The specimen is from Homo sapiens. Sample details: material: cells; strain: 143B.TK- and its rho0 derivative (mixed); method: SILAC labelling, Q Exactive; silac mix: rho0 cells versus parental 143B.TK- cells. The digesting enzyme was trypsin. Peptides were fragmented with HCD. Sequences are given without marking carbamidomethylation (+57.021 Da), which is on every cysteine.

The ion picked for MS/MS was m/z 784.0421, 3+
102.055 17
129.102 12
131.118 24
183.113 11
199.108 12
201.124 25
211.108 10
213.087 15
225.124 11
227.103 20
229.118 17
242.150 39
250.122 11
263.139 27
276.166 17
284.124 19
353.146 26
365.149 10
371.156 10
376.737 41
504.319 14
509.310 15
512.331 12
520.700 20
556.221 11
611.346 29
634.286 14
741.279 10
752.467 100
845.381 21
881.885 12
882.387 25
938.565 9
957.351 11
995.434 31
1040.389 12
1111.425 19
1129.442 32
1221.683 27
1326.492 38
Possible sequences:
1. (carb)-DHTDQTSETAPDASVPPSVKPK [60%]
Observed mass: 2349.104 Da
Annotation:
- y7, 752.467
- y7^2+, 376.737
- y9, 938.565
- y12, 1221.683
- y12^2+, 611.346
- b6, 741.279
- b8, 957.351
- b10, 1129.442
- y1-H2O, 129.102
- b9-H2O, 1040.389
- b9-H2O^2+, 520.700
- b10-H2O, 1111.425
- b10-H2O^2+, 556.221
- APD internal, 284.124
- PDAS internal, 371.156
- PPSVK internal, 509.310
- imm. E, 102.055